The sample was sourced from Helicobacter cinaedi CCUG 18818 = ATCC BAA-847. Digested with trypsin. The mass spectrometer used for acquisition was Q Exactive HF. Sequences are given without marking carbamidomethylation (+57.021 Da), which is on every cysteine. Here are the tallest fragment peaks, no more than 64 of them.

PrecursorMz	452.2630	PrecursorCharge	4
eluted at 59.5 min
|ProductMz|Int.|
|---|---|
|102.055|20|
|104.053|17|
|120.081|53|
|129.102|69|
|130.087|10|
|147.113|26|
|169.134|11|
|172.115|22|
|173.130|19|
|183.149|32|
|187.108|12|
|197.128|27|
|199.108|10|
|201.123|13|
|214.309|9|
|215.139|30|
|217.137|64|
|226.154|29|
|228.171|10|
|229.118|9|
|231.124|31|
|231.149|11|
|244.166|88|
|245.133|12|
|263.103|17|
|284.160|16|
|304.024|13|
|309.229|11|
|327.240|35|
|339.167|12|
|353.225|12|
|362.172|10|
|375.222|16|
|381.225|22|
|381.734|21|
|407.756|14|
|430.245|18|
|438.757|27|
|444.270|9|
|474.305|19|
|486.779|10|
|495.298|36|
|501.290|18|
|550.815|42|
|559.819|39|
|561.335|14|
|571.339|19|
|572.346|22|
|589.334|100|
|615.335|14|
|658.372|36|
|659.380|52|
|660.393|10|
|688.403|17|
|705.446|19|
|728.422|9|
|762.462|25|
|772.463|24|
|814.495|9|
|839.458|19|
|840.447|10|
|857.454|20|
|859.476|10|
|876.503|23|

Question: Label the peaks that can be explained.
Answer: b5 at 589.33, y2 at 244.17, y1-18 at 129.10, immonium F at 120.08, y10-18^2+ at 550.82, y10^2+ at 559.82, y9^2+ at 495.30, b3 at 327.24, y2-18 at 226.15, y8^2+ at 438.76, PV internal at 197.13, y1 at 147.11, y7 at 762.46, y8 at 876.50, y3 at 381.23, y7^2+ at 381.73, immonium E at 102.06, b4 at 474.31, y6 at 705.45, y8-17^2+ at 430.25, FD internal at 263.10, b6 at 688.40, a5 at 561.34, VE-28 internal at 201.12, y6^2+ at 353.23, PV-28 internal at 169.13, b3-18 at 309.23, VFD internal at 362.17, y1-17 at 130.09, y8-17 at 859.48, b2 at 228.17, VE internal at 229.12

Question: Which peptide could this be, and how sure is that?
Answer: KVVFDVELNGPVKHPK
Confidence: 0.99